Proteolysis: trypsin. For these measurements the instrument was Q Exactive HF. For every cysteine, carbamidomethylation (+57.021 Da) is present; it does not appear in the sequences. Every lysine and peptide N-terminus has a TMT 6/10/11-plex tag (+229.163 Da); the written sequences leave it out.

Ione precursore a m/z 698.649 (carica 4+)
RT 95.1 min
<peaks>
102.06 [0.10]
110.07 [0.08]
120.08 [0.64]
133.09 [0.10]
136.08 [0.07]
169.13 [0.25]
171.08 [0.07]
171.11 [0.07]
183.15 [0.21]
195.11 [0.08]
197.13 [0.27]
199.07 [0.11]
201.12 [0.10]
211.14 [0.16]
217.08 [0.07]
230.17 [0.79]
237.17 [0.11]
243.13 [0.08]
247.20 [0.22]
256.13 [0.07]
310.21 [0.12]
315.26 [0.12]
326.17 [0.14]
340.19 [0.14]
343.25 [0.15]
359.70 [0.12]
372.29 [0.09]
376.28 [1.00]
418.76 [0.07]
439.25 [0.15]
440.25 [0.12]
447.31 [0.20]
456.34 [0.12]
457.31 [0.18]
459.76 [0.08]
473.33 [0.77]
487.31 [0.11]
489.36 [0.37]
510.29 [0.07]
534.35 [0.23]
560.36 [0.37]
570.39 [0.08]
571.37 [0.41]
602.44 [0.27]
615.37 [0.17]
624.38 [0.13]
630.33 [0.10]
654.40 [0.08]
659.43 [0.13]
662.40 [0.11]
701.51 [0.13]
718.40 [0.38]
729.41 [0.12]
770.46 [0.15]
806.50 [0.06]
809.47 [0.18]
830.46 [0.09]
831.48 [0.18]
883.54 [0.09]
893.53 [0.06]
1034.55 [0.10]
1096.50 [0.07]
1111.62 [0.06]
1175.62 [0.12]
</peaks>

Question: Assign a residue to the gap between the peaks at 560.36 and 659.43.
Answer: They sit 99.07 apart, and that matches valine (V) (residue mass 99.07).

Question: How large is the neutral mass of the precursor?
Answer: Result 2790.567 Da; calc: (m/z − 1.00728) × 4.

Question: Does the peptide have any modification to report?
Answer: Yes. Present: oxidation on M4.

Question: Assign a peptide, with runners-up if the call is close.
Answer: LIDM(ox)LSEAGLPVIEATSFVSPK
Assignment confidence: 0.99

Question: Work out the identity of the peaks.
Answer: 376.28 [y1] | 230.17 [whole tag] | 473.33 [y2] | 120.08 [F immonium] | 571.37 [b3] | 718.40 [b4] | 560.36 [y3] | 831.48 [b5] | 343.25 [b1] | 439.25 [int(PVIE)] | 659.43 [y4] | 310.21 [int(LPV)] | 1175.62 [b9] | 315.26 [a1] | 456.34 [b2] | 237.17 [y2++] | 102.06 [E immonium] | 654.40 [b4-CH4SO] | 510.29 [int(PVIEA)] | 806.50 [y5] | 1111.62 [b9-CH4SO] | 893.53 [y6]

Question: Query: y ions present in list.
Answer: y1, y2, y3, y4, y5 and y6.